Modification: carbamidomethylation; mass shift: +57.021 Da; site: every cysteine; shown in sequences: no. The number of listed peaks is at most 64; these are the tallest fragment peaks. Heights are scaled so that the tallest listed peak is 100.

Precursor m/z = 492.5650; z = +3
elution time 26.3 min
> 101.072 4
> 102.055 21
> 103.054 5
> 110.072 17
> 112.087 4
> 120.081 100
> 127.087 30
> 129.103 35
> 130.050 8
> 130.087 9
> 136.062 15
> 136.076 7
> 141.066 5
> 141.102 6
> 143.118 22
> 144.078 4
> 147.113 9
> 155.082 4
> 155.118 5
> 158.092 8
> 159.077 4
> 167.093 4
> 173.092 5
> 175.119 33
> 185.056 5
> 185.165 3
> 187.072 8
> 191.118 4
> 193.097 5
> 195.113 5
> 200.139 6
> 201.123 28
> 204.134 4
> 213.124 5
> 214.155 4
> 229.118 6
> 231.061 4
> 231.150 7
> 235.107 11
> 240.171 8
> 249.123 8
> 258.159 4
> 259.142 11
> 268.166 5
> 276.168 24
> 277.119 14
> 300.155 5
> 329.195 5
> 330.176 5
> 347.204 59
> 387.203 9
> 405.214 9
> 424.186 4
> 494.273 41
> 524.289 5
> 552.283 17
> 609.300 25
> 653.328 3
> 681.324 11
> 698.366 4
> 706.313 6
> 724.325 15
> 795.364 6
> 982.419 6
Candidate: KFEFEADDFATR
Conf.: very strong
Monoisotopic mass: 1474.6729 Da
Share of listed intensity explained: 62%
Observed mass: 1474.673 Da
Fragment annotation: 102.055 = imm(E), 112.087 = imm(R-NH3), 120.081 = imm(F), 155.082 = internal-AT-H2O, 158.092 = y1-NH3, 159.077 = internal-AD-CO, 173.092 = internal-AT, 175.119 = y1, 187.072 = internal-AD, 231.061 = internal-DD, 249.123 = internal-FE-CO, 258.159 = b2-H2O, 259.142 = b2-NH3, 276.168 = b2, 277.119 = internal-FE, 329.195 = y3-H2O, 330.176 = y3-NH3, 347.204 = y3, 387.203 = b3-H2O, 405.214 = b3, 424.186 = internal-FEF, 494.273 = y4, 524.289 = a4, 552.283 = b4, 609.300 = y5, 653.328 = a5, 681.324 = b5, 706.313 = y6-H2O, 724.325 = y6, 795.364 = y7, 982.419 = b8

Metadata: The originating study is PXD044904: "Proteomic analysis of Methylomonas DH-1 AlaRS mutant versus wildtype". Sample species: Methylomonas sp. The study asks why a single-point mutation (L219M) in alanyl-tRNA synthetase raises lactate tolerance in the methanotroph Methylomonas sp. DH-1. Whole-cell proteomes of strains carrying wild-type AlaRS or AlaRS L219M were compared under normal growth and lactate stress. Sample conditions: strain: DH-1; material: cells; medium: nitrate mineral salts medium with 20% methane. Protease for the digest: trypsin. Recorded with HCD fragmentation (instrument: Q Exactive Plus).